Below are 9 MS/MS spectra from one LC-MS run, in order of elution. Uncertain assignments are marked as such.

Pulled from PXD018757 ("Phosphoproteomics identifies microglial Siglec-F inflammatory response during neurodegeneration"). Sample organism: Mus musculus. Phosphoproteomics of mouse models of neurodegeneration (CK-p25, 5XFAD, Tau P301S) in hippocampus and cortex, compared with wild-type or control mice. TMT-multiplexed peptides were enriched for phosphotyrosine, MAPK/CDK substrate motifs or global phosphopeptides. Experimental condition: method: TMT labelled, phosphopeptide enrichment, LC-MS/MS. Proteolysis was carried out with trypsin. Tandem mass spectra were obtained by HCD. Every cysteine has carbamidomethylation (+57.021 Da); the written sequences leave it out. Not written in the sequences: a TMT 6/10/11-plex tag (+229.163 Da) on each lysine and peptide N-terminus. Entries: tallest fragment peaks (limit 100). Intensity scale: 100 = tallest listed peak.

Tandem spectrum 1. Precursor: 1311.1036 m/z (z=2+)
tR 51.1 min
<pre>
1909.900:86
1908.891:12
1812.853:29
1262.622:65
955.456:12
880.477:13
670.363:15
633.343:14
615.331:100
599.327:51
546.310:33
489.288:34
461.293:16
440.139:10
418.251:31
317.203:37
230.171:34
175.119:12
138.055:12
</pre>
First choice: STAGS[Phospho]PPAAAGSGTGPAGSCAPAAGAGR
ID confidence: 75%
Runners-up: STAGSPPAAAGS[Phospho]GTGPAGSCAPAAGAGR, 5%
These differ only in where the modification sits.
Measured neutral mass: 2620.193 Da
Fragment assignments under the best match: 175.119 = y1, 230.171 = tag ion, 317.203 = b1, 418.251 = b2, 461.293 = a3, 489.288 = b3, 546.310 = b4, 599.327 = y7, 615.331 = b5-H3PO4, 670.363 = y8, 880.477 = b8-H3PO4, 1908.891 = y23

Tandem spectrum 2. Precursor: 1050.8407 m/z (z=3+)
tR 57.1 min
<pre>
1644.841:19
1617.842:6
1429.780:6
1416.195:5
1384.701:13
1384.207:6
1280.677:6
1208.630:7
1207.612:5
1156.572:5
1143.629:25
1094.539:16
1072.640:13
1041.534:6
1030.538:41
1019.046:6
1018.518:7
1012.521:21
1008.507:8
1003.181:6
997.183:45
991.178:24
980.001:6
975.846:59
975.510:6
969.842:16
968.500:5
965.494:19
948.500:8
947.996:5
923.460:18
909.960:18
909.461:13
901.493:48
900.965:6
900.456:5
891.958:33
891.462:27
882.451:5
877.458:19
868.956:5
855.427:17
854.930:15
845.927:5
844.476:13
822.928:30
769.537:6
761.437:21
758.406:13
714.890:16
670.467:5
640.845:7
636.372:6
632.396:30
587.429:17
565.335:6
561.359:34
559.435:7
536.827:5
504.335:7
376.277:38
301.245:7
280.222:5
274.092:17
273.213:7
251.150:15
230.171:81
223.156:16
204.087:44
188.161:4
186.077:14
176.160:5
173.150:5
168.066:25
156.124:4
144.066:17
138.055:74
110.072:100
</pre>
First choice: KM[Oxidation]VSSEGSTES[Phospho]EHLEGM[Oxidation]EAGQK
ID confidence: 50%
Runners-up: KM[Oxidation]VSSEGST[Phospho]ESEHLEGM[Oxidation]EAGQK, 30%; KM[Oxidation]VS[Phospho]SEGSTESEHLEGM[Oxidation]EAGQK, 10%; KM[Oxidation]VSS[Phospho]EGSTESEHLEGM[Oxidation]EAGQK, 5%
These differ only in where the modification sits.
Measured neutral mass: 3149.500 Da
Fragment assignments under the best match: 110.072 = imm. H, 230.171 = tag ion, 376.277 = y1, 504.335 = y2, 559.435 = a1, 561.359 = y3, 587.429 = b1, 632.396 = y4, 640.845 = b8^2, 670.467 = b2-CH4SO, 761.437 = y5, 769.537 = b3-CH4SO, 844.476 = y6-CH4SO, 854.930 = b12-H3PO4^2, 855.427 = b12-H3PO4^2+i, 901.493 = y7-CH4SO, 923.460 = b13-H3PO4^2, 965.494 = y7, 980.001 = b14-H3PO4^2, 1030.538 = y8-CH4SO, 1072.640 = b6-CH4SO, 1094.539 = y8, 1143.629 = y9-CH4SO, 1207.612 = y9, 1280.677 = b8

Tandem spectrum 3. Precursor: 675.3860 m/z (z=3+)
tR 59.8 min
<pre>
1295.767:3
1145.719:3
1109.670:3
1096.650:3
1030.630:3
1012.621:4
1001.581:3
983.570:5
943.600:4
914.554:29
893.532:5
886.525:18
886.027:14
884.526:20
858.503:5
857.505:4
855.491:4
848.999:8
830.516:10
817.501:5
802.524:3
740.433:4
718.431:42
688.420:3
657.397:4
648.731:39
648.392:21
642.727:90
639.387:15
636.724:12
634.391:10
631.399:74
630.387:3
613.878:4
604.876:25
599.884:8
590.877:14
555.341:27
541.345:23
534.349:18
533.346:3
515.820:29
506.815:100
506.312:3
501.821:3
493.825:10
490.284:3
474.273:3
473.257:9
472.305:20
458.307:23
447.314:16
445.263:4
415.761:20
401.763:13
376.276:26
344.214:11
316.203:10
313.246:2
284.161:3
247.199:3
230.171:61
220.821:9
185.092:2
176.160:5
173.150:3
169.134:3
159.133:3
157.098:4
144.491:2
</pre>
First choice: NEKLS[Phospho]PVSPSAK
ID confidence: 99%
PTMs: phosphorylation on S5; Formula: C78[13C]12H154N18[15N]3O28P; Measured neutral mass: 2023.136 Da; Residues the ladder does not order: none
Fragment assignments: 157.098 = internal SP-CO, 185.092 = internal SP, 230.171 = tag ion, 284.161 = internal PVS, 316.203 = y4^2, 344.214 = b1, 376.276 = y1, 415.761 = b3^2, 445.263 = a2, 447.314 = y2, 472.305 = b4^2, 473.257 = b2, 506.815 = b5-H3PO4^2, 534.349 = y3, 555.341 = b6-H3PO4^2, 604.876 = b7-H3PO4^2, 631.399 = y4, 642.727 = prec-H3PO4^3, 648.392 = b8-H3PO4^2, 718.431 = y5, 740.433 = b10-H3PO4^2, 802.524 = a3, 817.501 = y6, 830.516 = b3, 914.554 = y7, 943.600 = b4, 983.570 = y8-H3PO4, 1012.621 = b5-H3PO4, 1096.650 = y9-H3PO4, 1109.670 = b6-H3PO4, 1295.767 = b8-H3PO4

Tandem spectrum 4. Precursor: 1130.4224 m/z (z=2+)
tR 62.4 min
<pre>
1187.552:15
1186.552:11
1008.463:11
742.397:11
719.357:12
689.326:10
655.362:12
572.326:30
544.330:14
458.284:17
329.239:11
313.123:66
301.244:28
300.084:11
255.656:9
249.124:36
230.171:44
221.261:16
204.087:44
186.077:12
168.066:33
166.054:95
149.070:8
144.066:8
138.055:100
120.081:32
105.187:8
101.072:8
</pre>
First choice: VENM[Oxidation]SSNQDGNDS[Phospho]DEFM[Oxidation]
ID confidence: 40%
Runners-up: VENM[Oxidation]SS[Phospho]NQDGNDSDEFM[Oxidation], 25%; VENM[Oxidation]S[Phospho]SNQDGNDSDEFM[Oxidation], 25%
These differ only in where the modification sits.
Measured neutral mass: 2258.830 Da
Fragment assignments under the best match: 101.072 = imm. Q, 120.081 = imm. F, 166.054 = y1, 230.171 = tag ion, 249.124 = y2-CH4SO, 301.244 = a1, 313.123 = y2, 329.239 = b1, 458.284 = b2, 544.330 = a3, 572.326 = b3, 655.362 = b4-CH4SO, 719.357 = b4, 742.397 = b5-CH4SO, 1186.552 = b9-CH4SO, 1187.552 = b9-CH4SO+i

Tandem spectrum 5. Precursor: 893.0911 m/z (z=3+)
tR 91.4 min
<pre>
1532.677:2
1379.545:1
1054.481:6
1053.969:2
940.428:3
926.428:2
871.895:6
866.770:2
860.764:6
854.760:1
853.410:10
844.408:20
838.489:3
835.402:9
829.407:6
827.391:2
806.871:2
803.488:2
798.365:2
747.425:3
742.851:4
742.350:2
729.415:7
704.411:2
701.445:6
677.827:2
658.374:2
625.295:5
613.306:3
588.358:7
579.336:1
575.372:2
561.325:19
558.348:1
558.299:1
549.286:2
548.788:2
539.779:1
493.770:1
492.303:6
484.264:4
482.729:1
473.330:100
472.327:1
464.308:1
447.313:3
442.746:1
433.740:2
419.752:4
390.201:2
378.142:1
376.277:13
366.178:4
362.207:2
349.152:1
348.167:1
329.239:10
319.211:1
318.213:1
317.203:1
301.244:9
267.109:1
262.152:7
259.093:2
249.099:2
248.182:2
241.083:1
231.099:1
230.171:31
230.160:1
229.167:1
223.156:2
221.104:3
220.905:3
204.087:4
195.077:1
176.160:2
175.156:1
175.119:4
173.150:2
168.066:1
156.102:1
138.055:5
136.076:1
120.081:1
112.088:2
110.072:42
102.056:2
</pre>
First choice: VYS[Phospho]PAHTEEEEEEHLDPK
ID confidence: 95%
PTMs: phosphorylation on S3; Formula: C108[13C]8H176N25[15N]2O43P; Measured neutral mass: 2676.251 Da; Residues the ladder does not order: S3-A5
Fragment assignments: 102.056 = imm. E, 110.072 = imm. H, 136.076 = imm. Y, 230.171 = tag ion, 231.099 = internal TE, 241.083 = internal EE-H2O, 249.099 = internal EH-H2O, 259.093 = internal EE, 267.109 = internal EH, 301.244 = a1, 329.239 = b1, 366.178 = internal HLD, 376.277 = y1, 419.752 = y5^2, 433.740 = b6-H3PO4^2, 464.308 = a2, 473.330 = y2, 482.729 = b6^2, 484.264 = b7-H3PO4^2, 492.303 = b2, 548.788 = y7^2, 549.286 = y7^2+i, 561.325 = b3-H3PO4, 588.358 = y3, 613.306 = y8^2, 658.374 = b4-H3PO4, 677.827 = y9^2, 701.445 = y4, 729.415 = b5-H3PO4, 742.350 = y10^2, 798.365 = y11-NH3^2, 806.871 = y11^2, 827.391 = b5, 838.489 = y5, 1053.969 = b16-H3PO4^2

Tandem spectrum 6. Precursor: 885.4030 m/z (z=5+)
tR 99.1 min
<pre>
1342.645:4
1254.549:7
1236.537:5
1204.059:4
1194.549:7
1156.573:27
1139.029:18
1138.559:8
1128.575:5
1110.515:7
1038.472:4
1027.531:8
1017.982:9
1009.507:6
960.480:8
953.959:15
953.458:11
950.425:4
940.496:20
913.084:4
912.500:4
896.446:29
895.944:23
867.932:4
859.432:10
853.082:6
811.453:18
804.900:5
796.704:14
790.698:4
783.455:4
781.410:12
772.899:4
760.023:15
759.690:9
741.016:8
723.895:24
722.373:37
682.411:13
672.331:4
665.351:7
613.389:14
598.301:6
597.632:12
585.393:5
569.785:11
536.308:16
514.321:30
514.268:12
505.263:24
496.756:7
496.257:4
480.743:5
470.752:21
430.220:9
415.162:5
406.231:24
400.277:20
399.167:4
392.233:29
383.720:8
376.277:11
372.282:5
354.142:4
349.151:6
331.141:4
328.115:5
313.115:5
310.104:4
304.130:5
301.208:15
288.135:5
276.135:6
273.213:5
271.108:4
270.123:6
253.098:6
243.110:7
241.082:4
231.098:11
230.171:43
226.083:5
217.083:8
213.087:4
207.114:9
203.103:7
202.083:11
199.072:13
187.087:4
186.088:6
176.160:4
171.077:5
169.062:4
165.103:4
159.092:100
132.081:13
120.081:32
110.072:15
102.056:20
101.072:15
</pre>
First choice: AVNVS[Phospho]EESEWTENSFQGGQEDGGDDKETHGECK
ID confidence: 99%
PTMs: phosphorylation on S5; Formula: C172[13C]12H280N46[15N]3O73PS; Measured neutral mass: 4421.979 Da; Residues the ladder does not order: S5-E7, S8-E9, W10-Q16, G18-Q19, G22-D24, K26-E27
Fragment assignments: 101.072 = imm. Q, 102.056 = imm. E, 110.072 = imm. H, 120.081 = imm. F, 159.092 = imm. W, 186.088 = internal QG, 199.072 = internal ES-H2O, 202.083 = internal NS, 203.103 = internal TE-CO, 213.087 = internal TE-H2O, 217.083 = internal ES, 230.171 = tag ion, 231.098 = internal TE, 243.110 = internal QGG, 270.123 = internal WT-H2O, 273.213 = a1, 276.135 = internal FQ, 288.135 = internal WT, 301.208 = b1, 331.141 = internal NSF-H2O, 349.151 = internal NSF, 372.282 = a2, 376.277 = y1, 400.277 = b2, 430.220 = y5^2, 480.743 = y6^2, 514.321 = b3, 536.308 = y2, 585.393 = a4, 597.632 = y12^3, 613.389 = b4, 665.351 = y3, 682.411 = b5-H3PO4, 722.373 = y4, 723.895 = y8^2, 759.690 = y17^3, 760.023 = y17^3+i, 772.899 = y9-NH3^2, 781.410 = y9^2, 811.453 = b6-H3PO4, 859.432 = y5, 895.944 = y12^2, 896.446 = y12^2+i, 940.496 = b7-H3PO4, 953.458 = y13^2, 953.959 = y13^2+i, 960.480 = y6, 1017.982 = y14^2, 1027.531 = b8-H3PO4, 1038.472 = b7, 1110.515 = y16^2, 1139.029 = y17^2, 1156.573 = b9-H3PO4, 1194.549 = y18-NH3^2, 1236.537 = b9-H2O, 1254.549 = b9, 1342.645 = b10-H3PO4

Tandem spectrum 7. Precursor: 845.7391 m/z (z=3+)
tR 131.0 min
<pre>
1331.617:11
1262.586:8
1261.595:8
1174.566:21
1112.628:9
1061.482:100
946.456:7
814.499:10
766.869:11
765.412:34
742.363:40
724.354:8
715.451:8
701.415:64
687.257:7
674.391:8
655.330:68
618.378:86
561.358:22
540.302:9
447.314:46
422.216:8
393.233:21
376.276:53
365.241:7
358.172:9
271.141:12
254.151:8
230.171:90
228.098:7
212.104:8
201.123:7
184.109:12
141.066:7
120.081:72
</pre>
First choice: YFDSFGDLSSAS[Phospho]AIM[Oxidation]GNAK
ID confidence: 60%
Runners-up: YFDSFGDLSS[Phospho]ASAIM[Oxidation]GNAK, 30%; YFDSFGDLS[Phospho]SASAIM[Oxidation]GNAK, 5%
These differ only in where the modification sits.
Measured neutral mass: 2534.195 Da
Fragment assignments under the best match: 120.081 = imm. F, 201.123 = internal LS, 230.171 = tag ion, 365.241 = a1, 376.276 = y1, 393.233 = b1, 447.314 = y2, 540.302 = b2, 561.358 = y3, 618.378 = y4, 655.330 = b3, 701.415 = y5-CH4SO, 724.354 = b4-H2O, 742.363 = b4, 765.412 = y5, 814.499 = y6-CH4SO, 946.456 = b6, 1061.482 = b7, 1174.566 = b8, 1261.595 = b9

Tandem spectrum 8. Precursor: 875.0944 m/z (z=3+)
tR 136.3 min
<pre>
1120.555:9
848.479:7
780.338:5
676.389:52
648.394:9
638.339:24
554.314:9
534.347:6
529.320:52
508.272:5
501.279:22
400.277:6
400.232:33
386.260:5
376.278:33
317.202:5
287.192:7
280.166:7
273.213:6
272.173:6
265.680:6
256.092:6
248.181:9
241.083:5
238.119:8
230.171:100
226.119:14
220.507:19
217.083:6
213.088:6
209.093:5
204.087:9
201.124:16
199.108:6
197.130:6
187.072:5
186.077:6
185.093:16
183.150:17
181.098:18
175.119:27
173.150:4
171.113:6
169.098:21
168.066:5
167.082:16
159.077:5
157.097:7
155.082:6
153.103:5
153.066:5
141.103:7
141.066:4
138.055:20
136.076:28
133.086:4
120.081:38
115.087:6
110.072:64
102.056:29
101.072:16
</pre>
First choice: GLEFPMTDLDM[Oxidation]LS[Phospho]PIHTPQR
ID confidence: 90%
PTMs: oxidation on M11 and phosphorylation on S13; Formula: C109[13C]4H181N27[15N]O37PS2; Measured neutral mass: 2622.261 Da; Residues the ladder does not order: P5-D8, L9-S13, P14-I15, P18-Q19
Fragment assignments: 101.072 = imm. Q, 102.056 = imm. E, 110.072 = imm. H, 120.081 = imm. F, 175.119 = y1, 230.171 = tag ion, 287.192 = b1, 400.232 = y3, 400.277 = b2, 501.279 = y4, 529.320 = b3, 638.339 = y5, 648.394 = a4, 676.389 = b4, 848.479 = y7, 1120.555 = b8

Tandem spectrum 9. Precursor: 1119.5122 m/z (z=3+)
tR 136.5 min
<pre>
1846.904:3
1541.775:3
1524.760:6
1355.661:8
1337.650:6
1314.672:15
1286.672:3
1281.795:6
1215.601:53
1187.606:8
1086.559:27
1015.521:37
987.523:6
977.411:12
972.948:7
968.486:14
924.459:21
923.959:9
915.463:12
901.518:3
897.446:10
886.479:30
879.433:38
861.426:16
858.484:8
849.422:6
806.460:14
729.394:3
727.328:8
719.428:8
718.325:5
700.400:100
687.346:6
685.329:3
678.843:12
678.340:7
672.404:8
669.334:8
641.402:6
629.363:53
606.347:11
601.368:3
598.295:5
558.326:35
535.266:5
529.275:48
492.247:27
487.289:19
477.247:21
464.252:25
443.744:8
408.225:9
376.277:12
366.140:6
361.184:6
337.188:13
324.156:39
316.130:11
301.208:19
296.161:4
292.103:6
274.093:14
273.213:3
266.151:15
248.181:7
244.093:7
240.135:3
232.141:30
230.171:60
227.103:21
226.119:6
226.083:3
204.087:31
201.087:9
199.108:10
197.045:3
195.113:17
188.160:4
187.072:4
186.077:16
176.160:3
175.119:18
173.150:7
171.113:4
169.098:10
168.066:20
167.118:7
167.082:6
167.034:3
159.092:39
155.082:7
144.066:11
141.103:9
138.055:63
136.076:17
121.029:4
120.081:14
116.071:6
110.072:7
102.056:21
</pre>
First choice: AWAAAWEAEVPPEPAPPAAAS[Phospho]PPSS[Phospho]PAEGR
ID confidence: 95%
PTMs: phosphorylation on S21 and phosphorylation on S25; Formula: C142[13C]4H217N36[15N]O50P2; Measured neutral mass: 3355.515 Da; Residues the ladder does not order: P11-S21, P22-S25, P26-A27
Fragment assignments: 102.056 = imm. E, 141.103 = internal PA-CO, 159.092 = imm. W, 167.118 = internal PP-CO, 169.098 = internal PA, 175.119 = y1, 187.072 = internal EG, 195.113 = internal PP, 199.108 = internal PE-CO, 201.087 = internal EA, 227.103 = internal PE, 230.171 = tag ion, 232.141 = y2, 240.135 = internal PAA, 266.151 = internal PAP, 273.213 = a1, 301.208 = b1, 316.130 = internal WE, 324.156 = internal PPE, 337.188 = internal APPA, 361.184 = y3, 408.225 = internal PPAAA, 487.289 = b2, 492.247 = internal PPEPA, 529.275 = y5, 558.326 = b3, 598.295 = y6-H3PO4, 601.368 = a4, 629.363 = b4, 672.404 = a5, 685.329 = y7-H3PO4, 700.400 = b5, 727.328 = y15-H3PO4^2, 858.484 = a6, 879.433 = y9-H3PO4, 886.479 = b6, 972.948 = y20-H3PO4^2, 977.411 = y9, 987.523 = a7, 1015.521 = b7, 1086.559 = b8, 1187.606 = a9, 1215.601 = b9, 1286.672 = a10, 1314.672 = b10